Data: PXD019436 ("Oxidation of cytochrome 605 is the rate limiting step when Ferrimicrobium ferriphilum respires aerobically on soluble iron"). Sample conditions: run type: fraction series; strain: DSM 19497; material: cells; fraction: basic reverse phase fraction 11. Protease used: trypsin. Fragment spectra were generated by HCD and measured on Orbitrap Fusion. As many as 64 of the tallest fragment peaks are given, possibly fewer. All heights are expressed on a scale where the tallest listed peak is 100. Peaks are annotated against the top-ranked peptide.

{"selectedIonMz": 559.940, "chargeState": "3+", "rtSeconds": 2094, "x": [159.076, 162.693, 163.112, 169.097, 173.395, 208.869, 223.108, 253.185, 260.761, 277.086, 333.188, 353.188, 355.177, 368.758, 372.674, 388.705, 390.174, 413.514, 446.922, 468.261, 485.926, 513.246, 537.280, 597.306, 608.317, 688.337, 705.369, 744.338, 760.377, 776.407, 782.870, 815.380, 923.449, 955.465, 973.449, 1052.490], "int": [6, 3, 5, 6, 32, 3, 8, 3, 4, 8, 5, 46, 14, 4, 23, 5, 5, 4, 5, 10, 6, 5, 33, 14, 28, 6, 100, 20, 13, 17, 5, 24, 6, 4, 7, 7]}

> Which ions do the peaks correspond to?
y3 +SAR 333.188 | y5 +GF 537.280 | y6 +A 608.317 | y7 +P 705.369 | y7(2+) 353.188 | y8 +A 776.407 | y8(2+) 388.705 | y9 +M(+15.99) 923.449 | y10 +E 1052.490 | y14(2+) 760.377 | b2 +SA 159.076 | b5 +PAW 513.246 | b9 973.449 | y7-17 688.337 | AP internal 169.097 | EM(+15.99) internal 277.086 | PAW internal 355.177 | PAWL internal 468.261 | PAWLE internal 597.306 | PAWLEM(+15.99) internal 744.338

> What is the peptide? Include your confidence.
{"SAPAWLEM(+15.99)APAGFSAR": 0.99}

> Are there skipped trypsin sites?
The peptide contains none.

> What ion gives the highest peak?
The peak at m/z 705.369 is y7: the last 7 residues (PAGFSAR), charge 1+.

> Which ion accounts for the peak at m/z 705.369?
m/z 705.369 corresponds to y7, i.e. the last 7 residues (PAGFSAR), charge 1+.

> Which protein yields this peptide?
Small ribosomal subunit protein uS4 (rpsD, A0A0D8FYR5), residues 168 to 183.